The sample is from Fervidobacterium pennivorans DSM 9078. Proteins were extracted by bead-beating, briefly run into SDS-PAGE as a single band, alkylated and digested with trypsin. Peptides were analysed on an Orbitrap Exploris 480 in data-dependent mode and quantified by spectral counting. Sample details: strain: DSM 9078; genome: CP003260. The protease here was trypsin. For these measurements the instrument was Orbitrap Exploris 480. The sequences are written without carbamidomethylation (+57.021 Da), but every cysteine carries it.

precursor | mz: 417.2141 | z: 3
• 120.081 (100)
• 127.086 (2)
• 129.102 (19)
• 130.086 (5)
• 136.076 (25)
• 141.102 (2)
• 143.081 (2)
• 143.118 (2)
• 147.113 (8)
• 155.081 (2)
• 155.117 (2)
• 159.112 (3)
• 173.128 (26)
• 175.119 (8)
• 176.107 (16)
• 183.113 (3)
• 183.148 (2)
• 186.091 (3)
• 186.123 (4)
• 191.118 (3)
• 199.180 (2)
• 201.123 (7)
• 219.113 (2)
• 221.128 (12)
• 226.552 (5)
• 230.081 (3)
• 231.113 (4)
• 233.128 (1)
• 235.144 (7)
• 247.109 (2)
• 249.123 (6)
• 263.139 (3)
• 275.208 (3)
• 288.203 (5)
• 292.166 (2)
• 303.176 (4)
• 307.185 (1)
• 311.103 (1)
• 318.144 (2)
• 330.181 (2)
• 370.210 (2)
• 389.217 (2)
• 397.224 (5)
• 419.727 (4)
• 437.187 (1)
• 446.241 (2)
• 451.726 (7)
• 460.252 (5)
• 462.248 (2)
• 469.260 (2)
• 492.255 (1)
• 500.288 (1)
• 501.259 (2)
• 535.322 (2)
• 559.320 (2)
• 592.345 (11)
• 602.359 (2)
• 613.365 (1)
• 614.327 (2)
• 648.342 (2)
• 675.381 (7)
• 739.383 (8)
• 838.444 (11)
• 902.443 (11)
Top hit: FTVYM[Oxidation]GPYKK - 99%
Modified residues: oxidation on M5 | Intensity explained: 76% | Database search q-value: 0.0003 | Species: Fervidobacterium pennivorans | Stretches of unproven order: F1-T2, P7-Y8
Ions assigned: 120.08 -> imm. F | 127.09 -> internal GP-CO | 129.10 -> y1-H2O | 130.09 -> y1-NH3 | 136.08 -> imm. Y | 147.11 -> y1 | 155.08 -> internal GP | 173.13 -> internal TV-CO | 183.11 -> internal TV-H2O | 201.12 -> internal TV | 221.13 -> a2 | 231.11 -> b2-H2O | 235.14 -> internal VY-CO | 249.12 -> b2 | 263.14 -> internal VY | 275.21 -> y2 | 292.17 -> internal YK | 311.10 -> internal YM[Oxidation] | 318.14 -> internal GPY | 330.18 -> b3-H2O | 389.22 -> internal PYK | 419.73 -> y7-CH4SO++ | 446.24 -> internal GPYK | 451.73 -> y7++ | 469.26 -> y8-CH4SO++ | 501.26 -> y8++ | 535.32 -> y4 | 592.35 -> y5 | 675.38 -> y6-CH4SO | 739.38 -> y6 | 838.44 -> y7-CH4SO | 902.44 -> y7